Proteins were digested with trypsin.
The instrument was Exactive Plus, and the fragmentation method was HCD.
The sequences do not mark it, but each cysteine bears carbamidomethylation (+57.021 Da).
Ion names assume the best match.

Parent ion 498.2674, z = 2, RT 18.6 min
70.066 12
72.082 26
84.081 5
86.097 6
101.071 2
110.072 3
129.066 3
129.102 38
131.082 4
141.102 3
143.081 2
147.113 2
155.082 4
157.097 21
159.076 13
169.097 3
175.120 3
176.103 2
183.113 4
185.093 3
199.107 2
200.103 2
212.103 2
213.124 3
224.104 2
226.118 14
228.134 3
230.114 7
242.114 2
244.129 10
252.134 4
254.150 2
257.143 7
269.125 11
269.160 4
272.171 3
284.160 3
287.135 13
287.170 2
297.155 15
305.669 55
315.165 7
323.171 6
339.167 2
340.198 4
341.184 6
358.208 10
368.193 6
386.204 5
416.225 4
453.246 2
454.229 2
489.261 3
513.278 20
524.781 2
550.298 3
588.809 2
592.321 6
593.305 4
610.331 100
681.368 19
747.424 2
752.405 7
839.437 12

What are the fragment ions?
[(175.120, "y1+ +R"), (272.171, "y2+ +P"), (416.225, "y4+ +GS"), (513.278, "y5+ +P"), (257.143, "y5++"), (610.331, "y6+ +P"), (305.669, "y6++"), (681.368, "y7+ +A"), (341.184, "y7++"), (752.405, "y8+ +A"), (839.437, "y9+ +S"), (157.097, "b2+ +GV"), (244.129, "b3+ +S"), (315.165, "b4+ +A"), (386.204, "b5+ +A"), (592.321, "y6-H2O+"), (593.305, "y6-NH3+"), (226.118, "b3-H2O+"), (297.155, "b4-H2O+"), (368.193, "b5-H2O+"), (129.102, "a2+"), (287.170, "a4+"), (358.208, "a5+"), (489.261, "prec-H2O++"), (131.082, "int(SA-CO)"), (141.102, "int(AP-CO)"), (143.081, "int(AA)"), (155.082, "int(PG)"), (159.076, "int(SA)"), (169.097, "int(AP)"), (185.093, "int(SP)"), (212.103, "int(SAA-H2O)"), (224.104, "int(PGS-H2O)"), (230.114, "int(SAA)"), (242.114, "int(PGS)"), (252.134, "int(PPG)"), (323.171, "int(APPG)"), (339.167, "int(PPGS)"), (70.066, "imm(P)"), (72.082, "imm(V)")]

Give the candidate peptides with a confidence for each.
GVSAAPPGSPR
Conf.: confident